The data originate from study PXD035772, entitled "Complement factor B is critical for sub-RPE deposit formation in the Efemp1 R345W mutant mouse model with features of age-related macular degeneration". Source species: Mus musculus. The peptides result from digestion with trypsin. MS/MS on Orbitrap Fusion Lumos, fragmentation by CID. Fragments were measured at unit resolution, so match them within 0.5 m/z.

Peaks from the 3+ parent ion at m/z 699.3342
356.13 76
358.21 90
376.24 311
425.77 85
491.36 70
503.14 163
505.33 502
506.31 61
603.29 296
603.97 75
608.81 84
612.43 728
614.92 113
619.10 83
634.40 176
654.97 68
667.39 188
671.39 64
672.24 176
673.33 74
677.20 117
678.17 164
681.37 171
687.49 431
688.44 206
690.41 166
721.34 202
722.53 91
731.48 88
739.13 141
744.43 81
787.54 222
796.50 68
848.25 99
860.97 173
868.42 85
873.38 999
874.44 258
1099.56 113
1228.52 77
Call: (tmt)-QPW(diox)AEPEEM(ox)SEEK(tmt) - 85%
PTMs: a TMT 6/10/11-plex tag on the N-terminus, dioxidation on W3, oxidation on M9 and a TMT 6/10/11-plex tag on K13; Chemical formula: C84[13C]8H140N18[15N]2O33S; Calculated monoisotopic mass: 2094.9821 Da; Bond coverage: 9 of 12; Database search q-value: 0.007; Protein's organism: Mus musculus; Precursor neutral mass: 2094.981 Da; Order not shown by the fragments: P2-A4, P6-E7
Annotated peaks:
356.13 76 none
358.21 90 b1
376.24 311 y1
425.77 85 none
491.36 70 none
503.14 163 none
505.33 502 y2
506.31 61 y2 iso1
603.29 296 y8-H2O²⁺
603.97 75 none
608.81 84 none
612.43 728 y8²⁺
614.92 113 b8²⁺
619.10 83 none
634.40 176 y3
654.97 68 none
667.39 188 none
671.39 64 none
672.24 176 none
673.33 74 none
677.20 117 y9²⁺
678.17 164 none
681.37 171 none
687.49 431 none
688.44 206 none
690.41 166 none
721.34 202 y4
722.53 91 y4 iso1
731.48 88 none
739.13 141 none
744.43 81 b4
787.54 222 b11-H2O²⁺
796.50 68 b11²⁺
848.25 99 none
860.97 173 b12²⁺ or y12-H2O²⁺
868.42 85 y5
873.38 999 b5
874.44 258 b5 iso1
1099.56 113 b7
1228.52 77 b8